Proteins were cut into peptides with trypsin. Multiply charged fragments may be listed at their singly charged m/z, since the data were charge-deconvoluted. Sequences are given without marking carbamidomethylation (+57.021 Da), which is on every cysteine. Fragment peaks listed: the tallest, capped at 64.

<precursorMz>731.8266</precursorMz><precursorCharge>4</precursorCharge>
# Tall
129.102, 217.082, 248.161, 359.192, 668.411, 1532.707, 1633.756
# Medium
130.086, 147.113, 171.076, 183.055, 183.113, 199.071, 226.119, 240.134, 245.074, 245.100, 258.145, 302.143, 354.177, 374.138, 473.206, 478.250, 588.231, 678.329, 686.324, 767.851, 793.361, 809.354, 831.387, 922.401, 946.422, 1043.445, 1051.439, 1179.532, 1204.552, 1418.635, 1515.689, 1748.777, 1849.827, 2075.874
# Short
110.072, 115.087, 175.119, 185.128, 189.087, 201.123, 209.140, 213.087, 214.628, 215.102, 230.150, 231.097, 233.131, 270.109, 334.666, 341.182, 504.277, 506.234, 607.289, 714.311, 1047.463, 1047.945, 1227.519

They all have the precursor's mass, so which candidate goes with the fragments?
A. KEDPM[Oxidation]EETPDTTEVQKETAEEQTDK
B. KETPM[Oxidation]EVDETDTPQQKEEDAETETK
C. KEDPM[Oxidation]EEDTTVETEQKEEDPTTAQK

Pick B, KETPM[Oxidation]EVDETDTPQQKEEDAETETK.

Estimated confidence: 0.99
Annotation: 147.113 (y1); 248.161 (y2); 478.250 (y4); 607.289 (y5); 678.329 (y6); 793.361 (y7); 922.401 (y8); 1051.439 (y9); 1179.532 (y10); 1532.707 (y13); 1633.756 (y14); 1748.777 (y15); 1849.827 (y16); 1047.463 (y18(2+)); 258.145 (b2); 359.192 (b3); 302.143 (b5(2+)); 831.387 (b7); 946.422 (b8); 809.354 (b14(2+)); 129.102 (y1-H2O); 130.086 (y1-NH3); 1418.635 (y12-NH3); 1515.689 (y13-NH3); 2075.874 (y18-H2O); 240.134 (b2-H2O); 341.182 (b3-H2O); 714.311 (b6-H2O); 230.150 (a2); 189.087 (internal TD-CO); 199.071 (internal TD-H2O); 213.087 (internal ET-H2O); 215.102 (internal VD); 217.082 (internal TD); 226.119 (internal PQ); 231.097 (internal ET); 354.177 (internal PQQ); 374.138 (internal PM[Oxidation]E); 473.206 (internal PM[Oxidation]EV); 588.231 (internal PM[Oxidation]EVD)